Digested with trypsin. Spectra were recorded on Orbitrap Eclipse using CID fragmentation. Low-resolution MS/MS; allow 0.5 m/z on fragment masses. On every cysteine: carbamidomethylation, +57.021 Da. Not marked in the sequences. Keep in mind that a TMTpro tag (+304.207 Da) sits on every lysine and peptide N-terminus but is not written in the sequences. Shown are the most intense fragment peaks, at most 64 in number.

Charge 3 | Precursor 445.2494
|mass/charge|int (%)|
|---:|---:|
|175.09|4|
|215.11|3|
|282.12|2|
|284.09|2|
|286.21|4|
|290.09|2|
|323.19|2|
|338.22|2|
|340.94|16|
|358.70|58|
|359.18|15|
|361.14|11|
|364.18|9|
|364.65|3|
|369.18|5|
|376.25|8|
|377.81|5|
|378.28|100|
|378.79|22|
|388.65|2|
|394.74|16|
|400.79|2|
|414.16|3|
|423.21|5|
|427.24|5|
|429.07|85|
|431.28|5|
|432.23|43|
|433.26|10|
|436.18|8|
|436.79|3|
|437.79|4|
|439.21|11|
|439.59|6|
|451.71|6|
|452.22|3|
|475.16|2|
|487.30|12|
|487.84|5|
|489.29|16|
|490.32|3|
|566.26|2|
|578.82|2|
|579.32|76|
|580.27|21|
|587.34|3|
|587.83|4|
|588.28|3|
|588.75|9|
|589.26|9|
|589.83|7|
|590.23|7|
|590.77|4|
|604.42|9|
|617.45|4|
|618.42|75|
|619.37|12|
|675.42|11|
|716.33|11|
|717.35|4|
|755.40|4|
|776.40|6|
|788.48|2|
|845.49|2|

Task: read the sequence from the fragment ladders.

Taking the precursor at m/z 445.2494 with its charge of 3+, we get a neutral mass of 1332.726 Da.

y ladder, read from the C-terminal end, beginning with water plus a proton (19.018):
y1 175.09: +156.07 = R
y2 361.14: +186.05 = W
y3 432.23: +71.09 = A
y4 579.32: +147.09 = F
y5 716.33: +137.01 = H
y6 845.49: +129.16 = E
Interval from the last y ion to the full peptide (MH+): 488.24 = a gap, perhaps A + L/I, or P + S, after taking off the terminal +304.21

Reading the b ions from the N-terminus, with a proton (1.007) as the start:
b1 376.25: +375.24 = A with the terminal +304.21
b2 489.29: +113.04 = L/I
b3 618.42: +129.13 = E
b4 755.40: +136.98 = H

The peptide comes out as ALEHFAWR, calculated mass 1332.726 Da. Caveat: nothing in these steps tells L from I.

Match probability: 0.99
Assigned peaks: 175.09: y1, 358.70: y5²⁺, 361.14: y2, 376.25: b1, 378.28: b4²⁺, 423.21: y6²⁺, 432.23: y3, 433.26: y3 13C, 439.21: prec-H2O³⁺, 451.71: b5²⁺, 487.30: b6²⁺, 489.29: b2, 490.32: b2 13C, 579.32: y4, 618.42: b3, 619.37: b3 13C, 716.33: y5, 717.35: y5 13C, 755.40: b4, 845.49: y6